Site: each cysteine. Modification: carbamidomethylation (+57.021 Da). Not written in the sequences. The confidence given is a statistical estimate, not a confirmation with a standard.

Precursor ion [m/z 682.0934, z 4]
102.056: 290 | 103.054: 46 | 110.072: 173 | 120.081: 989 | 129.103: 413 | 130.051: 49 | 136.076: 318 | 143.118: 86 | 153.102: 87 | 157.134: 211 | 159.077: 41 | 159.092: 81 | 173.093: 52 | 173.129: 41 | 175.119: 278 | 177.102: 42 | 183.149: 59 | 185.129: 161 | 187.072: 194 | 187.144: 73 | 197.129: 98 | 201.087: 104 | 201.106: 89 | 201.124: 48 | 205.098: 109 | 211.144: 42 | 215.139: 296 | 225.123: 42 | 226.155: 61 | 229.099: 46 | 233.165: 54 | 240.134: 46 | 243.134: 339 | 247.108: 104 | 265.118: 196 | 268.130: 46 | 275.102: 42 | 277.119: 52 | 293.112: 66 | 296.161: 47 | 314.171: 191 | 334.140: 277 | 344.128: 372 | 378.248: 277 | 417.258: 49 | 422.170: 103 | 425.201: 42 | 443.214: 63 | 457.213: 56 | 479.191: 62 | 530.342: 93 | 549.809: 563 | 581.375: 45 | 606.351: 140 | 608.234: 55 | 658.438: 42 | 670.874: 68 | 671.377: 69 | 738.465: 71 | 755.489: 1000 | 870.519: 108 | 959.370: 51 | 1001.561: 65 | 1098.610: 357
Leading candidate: EYFGEFGEIEAIELPMDPKLNKR (0.99)
Bond coverage: 11 of 22
Observed mass: 2724.344 Da
Identified fragments: {"175.119": "y_1", "417.258": "y_3", "530.342": "y_4", "658.438": "y_5", "755.489": "y_6", "378.248": "y_6²⁺", "870.519": "y_7", "1001.561": "y_8", "1098.610": "y_9", "549.809": "y_9²⁺", "606.351": "y_10²⁺", "670.874": "y_11²⁺", "293.112": "b_2", "738.465": "y_6-NH3", "275.102": "b_2-H2O", "422.170": "b_3-H2O", "479.191": "b_4-H2O", "608.234": "b_5-H2O", "102.056": "a_1", "265.118": "a_2", "157.134": "internal AI-CO", "159.077": "internal GE-CO", "173.093": "internal EA-CO", "177.102": "internal FG-CO", "183.149": "internal LP-CO", "185.129": "internal AI", "187.072": "internal GE", "201.087": "internal EA", "201.106": "internal PM-CO", "205.098": "internal FG", "211.144": "internal LP", "215.139": "internal EI-CO", "225.123": "internal EI-H2O", "226.155": "internal PK", "229.099": "internal PM", "243.134": "internal EI", "277.119": "internal EF", "296.161": "internal IEA-H2O", "314.171": "internal IEA", "334.140": "internal FGE", "344.128": "internal PMD", "443.214": "internal EIEA", "457.213": "internal LPMD", "581.375": "internal PKLNK", "120.081": "immonium F", "136.076": "immonium Y", "671.377": "y_11²⁺+i"}

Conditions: The sample was obtained from Homo sapiens. The sample: material: peripheral blood mononuclear cells; treatment: untreated control; extract: nuclear proteins; method: Q Exactive LC-MS/MS. The peptides result from digestion with trypsin. Fragmentation used: HCD.